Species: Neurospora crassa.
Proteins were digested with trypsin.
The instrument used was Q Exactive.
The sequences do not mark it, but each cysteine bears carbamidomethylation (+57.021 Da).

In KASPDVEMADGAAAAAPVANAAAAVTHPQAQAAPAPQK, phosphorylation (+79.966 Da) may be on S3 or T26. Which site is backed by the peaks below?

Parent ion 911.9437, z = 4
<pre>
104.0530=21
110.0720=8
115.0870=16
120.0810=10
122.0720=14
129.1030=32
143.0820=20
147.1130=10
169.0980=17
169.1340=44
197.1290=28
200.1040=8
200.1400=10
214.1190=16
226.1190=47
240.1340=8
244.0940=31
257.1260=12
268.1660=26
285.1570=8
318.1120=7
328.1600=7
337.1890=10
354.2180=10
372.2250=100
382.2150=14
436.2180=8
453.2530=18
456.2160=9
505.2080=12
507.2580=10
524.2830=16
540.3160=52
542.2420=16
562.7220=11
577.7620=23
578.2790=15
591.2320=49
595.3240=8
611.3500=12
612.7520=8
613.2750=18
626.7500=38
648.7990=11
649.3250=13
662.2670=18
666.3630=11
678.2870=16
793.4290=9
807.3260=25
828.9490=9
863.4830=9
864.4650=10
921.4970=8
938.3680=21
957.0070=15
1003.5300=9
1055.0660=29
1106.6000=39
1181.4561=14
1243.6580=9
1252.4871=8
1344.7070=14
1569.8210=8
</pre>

The observation of b11(2+) at 591.2320, b12(2+) at 626.7500 and y22(2+) at 1055.0660 is consistent with S3 and inconsistent with T26. site: S3 | peptide: KAS(+79.97)PDVEMADGAAAAAPVANAAAAVTHPQAQAAPAPQK.

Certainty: very high, 99%
Fragment annotation:
  147.1130 y1
  372.2250 y3
  540.3160 y5
  611.3500 y6
  1106.6000 y11
  1243.6580 y12
  1344.7070 y13
  793.4290 y16(2+)
  828.9490 y17(2+)
  864.4650 y18(2+)
  957.0070 y20(2+)
  1055.0660 y22(2+)
  200.1400 b2
  678.2870 b6
  807.3260 b7
  938.3680 b8
  505.2080 b9(2+)
  562.7220 b10(2+)
  1181.4561 b11
  591.2320 b11(2+)
  1252.4871 b12
  626.7500 b12(2+)
  662.2670 b13(2+)
  129.1030 y1-18
  456.2160 b9-98(2+)
  542.2420 b11-98(2+)
  577.7620 b12-98(2+)
  613.2750 b13-98(2+)
  648.7990 b14-98(2+)
  115.0870 internal AA-28
  143.0820 internal AA
  169.0980 internal AP
  169.1340 internal PV-28
  197.1290 internal PV
  200.1040 internal QA
  214.1190 internal AAA
  226.1190 internal PQ
  240.1340 internal AAP
  244.0940 internal ADG
  257.1260 internal ANA
  268.1660 internal APV
  285.1570 internal VAN
  318.1120 internal MAD
  328.1600 internal QAQ
  337.1890 internal APAP
  524.2830 internal PVANAA
  104.0530 immonium M
  110.0720 immonium H